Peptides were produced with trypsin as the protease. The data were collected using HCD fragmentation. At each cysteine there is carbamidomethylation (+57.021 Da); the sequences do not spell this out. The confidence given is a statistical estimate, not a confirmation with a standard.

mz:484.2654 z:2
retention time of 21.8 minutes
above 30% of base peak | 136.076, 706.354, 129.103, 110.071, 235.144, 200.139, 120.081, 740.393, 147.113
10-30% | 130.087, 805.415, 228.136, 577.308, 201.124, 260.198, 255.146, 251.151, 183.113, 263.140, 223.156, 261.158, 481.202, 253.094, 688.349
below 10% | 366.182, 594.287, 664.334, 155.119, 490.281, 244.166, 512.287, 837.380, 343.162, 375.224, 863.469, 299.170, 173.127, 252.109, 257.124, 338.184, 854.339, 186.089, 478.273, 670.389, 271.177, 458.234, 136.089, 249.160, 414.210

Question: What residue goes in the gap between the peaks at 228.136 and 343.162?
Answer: Here the gap is 115.026, a match for aspartate (D) with its residue mass of 115.027.

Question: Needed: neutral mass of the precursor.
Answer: Neutral mass: 966.516 Da; formula: (m/z − 1.00728) × 2.

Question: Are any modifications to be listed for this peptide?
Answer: No, there is none to report.

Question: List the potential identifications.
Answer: NIDIHDIK
Assignment confidence: near certain

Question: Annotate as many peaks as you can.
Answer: 129.103 -> y1-H2O+ | 110.071 -> imm(H) | 200.139 -> a2+ | 740.393 -> y6+ | 147.113 -> y1+ | 130.087 -> y1-NH3+ | 228.136 -> b2+ | 260.198 -> y2+ | 481.202 -> int(DIHD) | 512.287 -> y4+ | 343.162 -> b3+ | 375.224 -> y3+

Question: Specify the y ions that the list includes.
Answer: y1, y2, y3, y4 and y6.

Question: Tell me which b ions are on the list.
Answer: b2 and b3.